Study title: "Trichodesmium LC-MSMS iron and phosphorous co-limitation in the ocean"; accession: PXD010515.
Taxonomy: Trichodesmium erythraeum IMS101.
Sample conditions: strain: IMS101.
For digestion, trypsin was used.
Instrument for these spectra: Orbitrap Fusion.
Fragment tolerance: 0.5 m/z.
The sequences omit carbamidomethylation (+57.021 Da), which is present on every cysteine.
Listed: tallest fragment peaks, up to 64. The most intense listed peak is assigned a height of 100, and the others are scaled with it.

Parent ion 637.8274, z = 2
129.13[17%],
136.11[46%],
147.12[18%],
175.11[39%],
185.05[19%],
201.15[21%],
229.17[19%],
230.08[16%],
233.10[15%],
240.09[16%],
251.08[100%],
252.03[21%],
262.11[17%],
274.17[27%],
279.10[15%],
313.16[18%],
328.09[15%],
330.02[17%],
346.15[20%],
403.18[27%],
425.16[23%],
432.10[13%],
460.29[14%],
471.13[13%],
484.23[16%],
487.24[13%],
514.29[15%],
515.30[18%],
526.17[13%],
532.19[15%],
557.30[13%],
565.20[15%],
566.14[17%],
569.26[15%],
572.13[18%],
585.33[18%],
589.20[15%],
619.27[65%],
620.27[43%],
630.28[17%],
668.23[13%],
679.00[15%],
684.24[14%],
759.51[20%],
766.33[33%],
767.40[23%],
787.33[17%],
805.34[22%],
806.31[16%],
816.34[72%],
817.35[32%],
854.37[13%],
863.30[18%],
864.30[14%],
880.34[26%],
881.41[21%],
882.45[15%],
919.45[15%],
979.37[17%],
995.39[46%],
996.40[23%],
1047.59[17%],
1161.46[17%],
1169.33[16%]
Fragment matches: y1-H2O = 129.13, y1 = 147.12, a2 = 201.15, b2 = 229.17, b3 = 330.02, y4 = 460.29, b7-H2O = 684.24, y7 = 759.51, y8 = 816.34, y8 13C = 817.35, y11 = 1161.46
Putative peptide: IDTEGGELDVVK, probability 0.90
Mods: none; Elemental formula: C54H91N13O22; Monoisotopic mass: 1273.6402 Da; Mass error: +0.1 ppm; From protein: Methyltransferase FkbM family (Tery_1754, Q114R0); Organism: Trichodesmium erythraeum; Observed mass: 1273.640 Da; Order not fixed by the main ion series: G6-L8, D9-V11